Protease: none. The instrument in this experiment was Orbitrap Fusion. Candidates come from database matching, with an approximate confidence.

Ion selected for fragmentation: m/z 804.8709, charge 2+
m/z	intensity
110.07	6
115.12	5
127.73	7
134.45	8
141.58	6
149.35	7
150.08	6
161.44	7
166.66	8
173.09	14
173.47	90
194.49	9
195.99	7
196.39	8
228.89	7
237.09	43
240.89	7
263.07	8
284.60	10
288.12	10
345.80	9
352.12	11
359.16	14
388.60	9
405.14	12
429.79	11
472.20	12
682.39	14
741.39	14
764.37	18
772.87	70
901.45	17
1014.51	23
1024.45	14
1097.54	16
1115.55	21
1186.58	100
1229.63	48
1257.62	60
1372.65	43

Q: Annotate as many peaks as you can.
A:
237.09 → y2 +M[Oxidation]A
352.12 → y3 +D
1024.45 → y9
472.20 → b4
741.39 → b6 +LR
1014.51 → b8 +SW
1115.55 → b9 +T
1186.58 → b10 +A
1257.62 → b11 +A
1372.65 → b12 +D
173.09 → y2-CH4SO
288.12 → y3-CH4SO
359.16 → y4-CH4SO
405.14 → y4-H2O
1097.54 → b9-H2O
1229.63 → a11
772.87 → prec-CH4SO(2+)
263.07 → int. DM[Oxidation]

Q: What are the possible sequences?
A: LNEDLRSWTAADM[Oxidation]A, probability 99%